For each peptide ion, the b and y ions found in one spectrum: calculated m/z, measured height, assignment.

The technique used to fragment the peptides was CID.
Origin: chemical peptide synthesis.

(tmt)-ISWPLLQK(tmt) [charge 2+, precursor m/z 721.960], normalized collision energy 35
343.254 | 20% = b1
376.276 | 22% = y1
414.281 | 3% = y5++
430.286 | 28% = b2
504.334 | 17% = y2
507.321 | 2% = y6++
616.366 | 38% = b3
617.418 | 26% = y3
730.502 | 6% = y4
826.502 | 12% = b5
827.555 | 100% = y5
939.586 | 11% = b6
1013.635 | 17% = y6
1067.645 | 9% = b7
1100.667 | 42% = y7

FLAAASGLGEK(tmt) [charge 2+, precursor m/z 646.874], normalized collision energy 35
261.160 | 6% = b2
332.197 | 7% = b3
376.276 | 100% = y1
403.234 | 10% = b4
410.242 | 2% = y6++
445.761 | 30% = y7++
474.271 | 15% = b5
481.279 | 5% = y8++
505.318 | 30% = y2
516.798 | 24% = y9++
561.303 | 12% = b6
562.340 | 86% = y3
573.340 | 5% = y10++
618.325 | 39% = b7
675.424 | 17% = y4
731.409 | 42% = b8
732.445 | 35% = y5
788.430 | 11% = b9
819.477 | 38% = y6
890.514 | 18% = y7
917.473 | 36% = b10
961.552 | 7% = y8
1032.589 | 8% = y9
1145.673 | 1% = y10

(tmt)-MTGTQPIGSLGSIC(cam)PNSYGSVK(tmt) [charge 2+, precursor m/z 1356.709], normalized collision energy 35
376.276 | 3% = y1
462.258 | 6% = b2
475.344 | 8% = y2
519.280 | 7% = b3
562.376 | 8% = y3
619.398 | 26% = y4
620.328 | 22% = b4
720.871 | 14% = y11++
748.386 | 82% = b5
749.382 | 17% = y12++
782.461 | 15% = y5
805.924 | 1% = y13++
845.439 | 11% = b6
849.440 | 1% = y14++
869.493 | 19% = y6
934.493 | 1% = y16++
958.523 | 42% = b7
983.536 | 11% = y7
1015.544 | 17% = b8
1080.589 | 100% = y8
1097.572 | 1% = y19++
1102.576 | 31% = b9
1126.083 | 3% = y20++
1176.607 | 2% = y21++
1215.661 | 32% = b10
1240.619 | 86% = y9
1272.682 | 20% = b11
1359.714 | 12% = b12
1440.735 | 15% = y11
1472.798 | 32% = b13
1497.757 | 54% = y12
1610.841 | 20% = y13
1632.829 | 40% = b14
1697.873 | 13% = y14
1729.881 | 1% = b15
1754.894 | 53% = y15
1843.924 | 8% = b16
1867.979 | 5% = y16
1930.956 | 3% = b17
1965.031 | 52% = y17

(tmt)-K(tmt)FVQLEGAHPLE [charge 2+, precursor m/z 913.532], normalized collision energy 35
358.197 | 7% = y3
495.256 | 3% = y4
587.428 | 8% = b1
602.379 | 14% = b6++
623.315 | 9% = y6
630.889 | 38% = b7++
666.408 | 92% = b8++
734.497 | 100% = b2
752.357 | 4% = y7
783.464 | 11% = b10++
833.565 | 8% = b3
840.006 | 55% = b11++
865.441 | 4% = y8
961.624 | 8% = b4
993.500 | 1% = y9
1074.708 | 9% = b5
1092.568 | 2% = y10
1203.750 | 26% = b6
1239.637 | 4% = y11
1260.772 | 7% = b7
1331.809 | 50% = b8
1468.868 | 23% = b9

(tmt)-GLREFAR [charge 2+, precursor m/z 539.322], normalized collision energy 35
175.119 | 41% = y1
246.156 | 5% = y2
287.192 | 9% = b1
343.213 | 14% = b4++
393.224 | 77% = y3
400.276 | 14% = b2
416.748 | 5% = b5++
452.266 | 55% = b6++
522.267 | 100% = y4
556.377 | 27% = b3
678.368 | 9% = y5
685.419 | 55% = b4
791.452 | 9% = y6
832.488 | 9% = b5
903.525 | 86% = b6

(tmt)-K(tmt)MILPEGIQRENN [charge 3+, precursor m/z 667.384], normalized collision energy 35
247.104 | 2% = y2
294.218 | 12% = b1++
359.738 | 37% = b2++
387.199 | 13% = y6++
415.709 | 90% = y7++
472.822 | 100% = b4++
480.231 | 2% = y8++
521.348 | 11% = b5++
528.757 | 17% = y9++
532.247 | 7% = y4
585.299 | 46% = y10++
587.428 | 14% = b1
614.380 | 42% = b7++
641.841 | 5% = y11++
660.306 | 2% = y5
670.922 | 4% = b8++
707.361 | 2% = y12++
718.469 | 5% = b2
734.952 | 8% = b9++
773.390 | 7% = y6
813.002 | 21% = b10++
830.411 | 22% = y7
831.553 | 20% = b3
877.524 | 11% = b11++
934.545 | 6% = b12++
944.637 | 27% = b4
959.454 | 5% = y8
1041.689 | 4% = b5
1056.507 | 42% = y9
1169.591 | 9% = y10
1170.732 | 7% = b6
1413.715 | 1% = y12

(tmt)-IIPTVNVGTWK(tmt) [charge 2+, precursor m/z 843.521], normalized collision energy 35
343.254 | 39% = b1
376.276 | 8% = y1
456.338 | 49% = b2
562.355 | 9% = y2
615.856 | 2% = y9++
654.439 | 5% = b4
663.403 | 7% = y3
672.398 | 5% = y10++
720.424 | 18% = y4
753.507 | 7% = b5
819.493 | 8% = y5
867.550 | 7% = b6
933.536 | 16% = y6
966.619 | 6% = b7
1023.640 | 3% = b8
1032.604 | 5% = y7
1124.688 | 3% = b9
1133.652 | 3% = y8
1230.704 | 100% = y9
1310.767 | 2% = b10
1343.788 | 17% = y10